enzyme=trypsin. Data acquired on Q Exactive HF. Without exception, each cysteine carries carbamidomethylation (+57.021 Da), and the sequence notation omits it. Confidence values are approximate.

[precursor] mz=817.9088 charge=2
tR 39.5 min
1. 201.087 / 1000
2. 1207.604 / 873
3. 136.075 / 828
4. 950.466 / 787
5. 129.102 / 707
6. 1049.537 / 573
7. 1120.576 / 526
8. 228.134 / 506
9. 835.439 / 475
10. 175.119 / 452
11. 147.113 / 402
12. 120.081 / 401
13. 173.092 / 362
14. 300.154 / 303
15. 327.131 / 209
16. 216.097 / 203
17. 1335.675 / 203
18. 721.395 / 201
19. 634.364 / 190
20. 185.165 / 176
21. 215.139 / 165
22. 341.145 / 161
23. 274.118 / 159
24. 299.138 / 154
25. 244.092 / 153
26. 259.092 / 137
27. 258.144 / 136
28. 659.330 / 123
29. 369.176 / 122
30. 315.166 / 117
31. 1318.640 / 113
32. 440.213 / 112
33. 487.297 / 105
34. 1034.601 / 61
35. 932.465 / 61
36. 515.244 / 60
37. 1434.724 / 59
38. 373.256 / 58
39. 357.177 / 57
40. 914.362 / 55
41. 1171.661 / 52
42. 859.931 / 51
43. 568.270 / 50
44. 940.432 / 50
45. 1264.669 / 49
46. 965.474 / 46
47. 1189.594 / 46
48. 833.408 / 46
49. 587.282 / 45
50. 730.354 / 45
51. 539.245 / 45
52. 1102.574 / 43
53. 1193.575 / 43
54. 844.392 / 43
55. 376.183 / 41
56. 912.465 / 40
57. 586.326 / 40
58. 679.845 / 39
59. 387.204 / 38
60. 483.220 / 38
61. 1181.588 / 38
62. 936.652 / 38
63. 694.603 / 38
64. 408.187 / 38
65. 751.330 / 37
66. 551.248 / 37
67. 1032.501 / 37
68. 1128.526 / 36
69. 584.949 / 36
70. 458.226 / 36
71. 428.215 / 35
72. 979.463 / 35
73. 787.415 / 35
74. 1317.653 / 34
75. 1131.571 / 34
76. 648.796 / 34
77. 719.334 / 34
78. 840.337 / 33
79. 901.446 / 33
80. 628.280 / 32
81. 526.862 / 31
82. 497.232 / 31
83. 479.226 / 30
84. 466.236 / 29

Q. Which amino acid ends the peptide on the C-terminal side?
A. Arginine, i.e. R.

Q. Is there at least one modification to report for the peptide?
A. No modifications to list.

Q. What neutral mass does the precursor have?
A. Taking the proton mass 1.00728 off the m/z and then multiplying by 2 gives 1633.803 Da.

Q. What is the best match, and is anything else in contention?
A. AEVQSAVDNSFNVVR
Assignment confidence: almost certain, 99%
Other possibilities: -

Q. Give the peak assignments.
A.
ion	m/z
y1	175.119
y3	373.256
y4	487.297
y5	634.364
y6	721.395
y7	835.439
y8	950.466
y9	1049.537
y10	1120.576
y11	1207.604
y12	1335.675
y13	1434.724
b2	201.087
b3	300.154
b4	428.215
b5	515.244
y8-H2O	932.465
y9-NH3	1032.501
y11-H2O	1189.594
y12-H2O	1317.653
y12-NH3	1318.640
y12-H2O^2+	659.330
b5-H2O	497.232
b6-H2O	568.270
a2	173.092
internal QS	216.097
internal VQ	228.134
internal SAV	258.144
internal VQS	315.166
internal EVQ	357.177
imm(F)	120.081

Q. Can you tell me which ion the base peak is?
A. You are looking at b2 at m/z 201.087, which corresponds to the first 2 residues (AE), charge 1+.

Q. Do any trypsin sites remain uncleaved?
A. No site was missed.